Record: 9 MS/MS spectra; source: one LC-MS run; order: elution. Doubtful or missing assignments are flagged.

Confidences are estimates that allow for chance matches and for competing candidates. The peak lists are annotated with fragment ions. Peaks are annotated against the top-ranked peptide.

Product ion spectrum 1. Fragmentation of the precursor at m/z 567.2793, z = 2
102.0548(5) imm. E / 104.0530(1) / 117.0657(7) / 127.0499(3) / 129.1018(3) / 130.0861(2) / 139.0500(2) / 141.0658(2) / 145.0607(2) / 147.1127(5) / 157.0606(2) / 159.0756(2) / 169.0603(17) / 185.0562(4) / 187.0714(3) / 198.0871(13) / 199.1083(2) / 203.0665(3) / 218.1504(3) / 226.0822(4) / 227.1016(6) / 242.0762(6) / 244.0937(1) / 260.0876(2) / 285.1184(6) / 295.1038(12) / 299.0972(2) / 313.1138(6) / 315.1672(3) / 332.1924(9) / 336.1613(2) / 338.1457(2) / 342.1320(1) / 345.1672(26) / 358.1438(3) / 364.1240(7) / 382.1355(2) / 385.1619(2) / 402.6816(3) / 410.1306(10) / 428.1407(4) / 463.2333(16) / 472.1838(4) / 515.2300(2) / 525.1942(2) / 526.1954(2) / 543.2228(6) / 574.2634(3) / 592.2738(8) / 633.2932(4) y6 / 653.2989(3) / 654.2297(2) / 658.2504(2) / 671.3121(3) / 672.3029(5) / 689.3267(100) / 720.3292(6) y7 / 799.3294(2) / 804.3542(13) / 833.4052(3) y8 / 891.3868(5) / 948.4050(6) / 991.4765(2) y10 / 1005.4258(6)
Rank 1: AAGTLSGGESQR
Estimated confidence: tentative
Could also be: none close
Probably mixed in: EGGSDPEMNAK, charge 2, m/z 567.74; its peaks: 147.1127 y1 | 187.0714 b2 | 218.1504 y2 | 244.0937 b3 | 332.1924 y3 | 463.2333 y4 | 592.2738 y5 | 689.3267 y6 | 804.3542 y7 | 891.3868 y8 | 948.4050 y9 | 1005.4258 y10

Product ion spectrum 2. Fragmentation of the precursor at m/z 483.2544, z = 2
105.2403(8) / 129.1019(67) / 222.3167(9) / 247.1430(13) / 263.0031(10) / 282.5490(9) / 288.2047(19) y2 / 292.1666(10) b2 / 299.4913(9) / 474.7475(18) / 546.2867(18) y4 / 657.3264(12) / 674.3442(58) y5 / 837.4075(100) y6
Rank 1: KYQEELR
Estimated confidence: confident
Could also be: none close
Modifications: none
Chemical formula: C42H68N12O14
Explained intensity: 57%
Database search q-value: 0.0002

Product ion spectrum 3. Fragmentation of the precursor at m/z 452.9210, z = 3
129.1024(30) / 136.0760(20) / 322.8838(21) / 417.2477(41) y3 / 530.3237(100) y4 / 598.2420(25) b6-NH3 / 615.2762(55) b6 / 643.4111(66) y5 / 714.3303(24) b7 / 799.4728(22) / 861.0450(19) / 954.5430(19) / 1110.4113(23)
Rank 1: KDGAENVLILER
Estimated confidence: fairly confident
Could also be: none close
Modifications: none
Chemical formula: C58H101N17O20
Explained intensity: 67%
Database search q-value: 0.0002

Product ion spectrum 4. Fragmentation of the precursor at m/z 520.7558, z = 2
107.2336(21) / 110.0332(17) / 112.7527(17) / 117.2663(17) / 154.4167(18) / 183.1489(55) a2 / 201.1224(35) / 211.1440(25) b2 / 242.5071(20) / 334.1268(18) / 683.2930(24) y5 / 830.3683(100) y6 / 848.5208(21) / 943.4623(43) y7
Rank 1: PLFESYER
Estimated confidence: fairly confident
Could also be: none close
Modifications: none
Chemical formula: C48H69N11O15
Explained intensity: 57%
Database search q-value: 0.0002

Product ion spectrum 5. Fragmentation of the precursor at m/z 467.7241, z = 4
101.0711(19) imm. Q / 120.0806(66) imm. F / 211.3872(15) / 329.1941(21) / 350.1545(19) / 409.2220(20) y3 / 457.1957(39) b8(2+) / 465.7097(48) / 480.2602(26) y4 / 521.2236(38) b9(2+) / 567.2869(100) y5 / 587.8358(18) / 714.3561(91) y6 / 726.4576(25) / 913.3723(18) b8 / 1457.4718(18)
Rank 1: KDHADTMNQLFSAYAR
Estimated confidence: fairly confident
Could also be: none close
Modifications: none
Chemical formula: C80H122N24O26S
Explained intensity: 72%
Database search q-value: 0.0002

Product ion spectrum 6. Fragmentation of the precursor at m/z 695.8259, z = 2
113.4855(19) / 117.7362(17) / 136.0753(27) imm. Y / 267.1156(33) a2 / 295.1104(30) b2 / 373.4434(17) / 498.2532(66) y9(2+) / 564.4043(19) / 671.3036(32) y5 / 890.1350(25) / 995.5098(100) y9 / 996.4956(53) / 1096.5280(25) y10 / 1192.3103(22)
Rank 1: YMTPGGIFDAYR
Estimated confidence: fairly confident
Could also be: none close
Modifications: none
Chemical formula: C64H91N15O18S
Explained intensity: 65%
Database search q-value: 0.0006

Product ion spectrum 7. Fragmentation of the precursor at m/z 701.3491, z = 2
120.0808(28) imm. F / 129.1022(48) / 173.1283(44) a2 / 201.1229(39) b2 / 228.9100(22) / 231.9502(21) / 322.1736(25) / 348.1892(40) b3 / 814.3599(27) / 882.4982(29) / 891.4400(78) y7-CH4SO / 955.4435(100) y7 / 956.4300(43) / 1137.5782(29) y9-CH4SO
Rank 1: TVFVPYEMLM[+15.9949]R
Estimated confidence: tentative
Could also be: TVFVPYEM[+15.9949]LMR, tentative
The doubt is over which residue is modified.

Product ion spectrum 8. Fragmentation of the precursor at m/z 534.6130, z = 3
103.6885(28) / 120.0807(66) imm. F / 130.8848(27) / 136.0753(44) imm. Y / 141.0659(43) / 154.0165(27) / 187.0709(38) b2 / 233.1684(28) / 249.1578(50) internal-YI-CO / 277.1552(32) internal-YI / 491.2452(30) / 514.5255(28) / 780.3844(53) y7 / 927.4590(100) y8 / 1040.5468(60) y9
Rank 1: ADVYIIFAMTDKSK
Estimated confidence: fairly confident
Could also be: none close
Modifications: none
Chemical formula: C73H116N16O22S
Explained intensity: 68%
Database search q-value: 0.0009

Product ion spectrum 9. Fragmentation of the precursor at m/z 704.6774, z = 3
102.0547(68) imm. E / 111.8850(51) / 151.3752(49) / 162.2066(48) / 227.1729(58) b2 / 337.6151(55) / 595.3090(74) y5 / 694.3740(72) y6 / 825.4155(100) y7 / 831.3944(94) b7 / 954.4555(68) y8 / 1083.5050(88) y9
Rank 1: LINDPYDVVEEMVEGYVK
Estimated confidence: fairly confident
Could also be: none close
Modifications: none
Chemical formula: C95H146N20O32S
Explained intensity: 75%
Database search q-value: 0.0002

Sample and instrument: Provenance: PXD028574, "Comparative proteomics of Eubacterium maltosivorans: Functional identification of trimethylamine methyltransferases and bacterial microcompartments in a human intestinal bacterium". Sample from Eubacterium maltosivorans. Sample conditions: material: cells; medium: basal medium with 2.5 g/L peptone and 2.5 g/L yeast extract; time: late exponential phase. Digested with trypsin. Spectra were recorded on Orbitrap Exploris 480 using HCD fragmentation.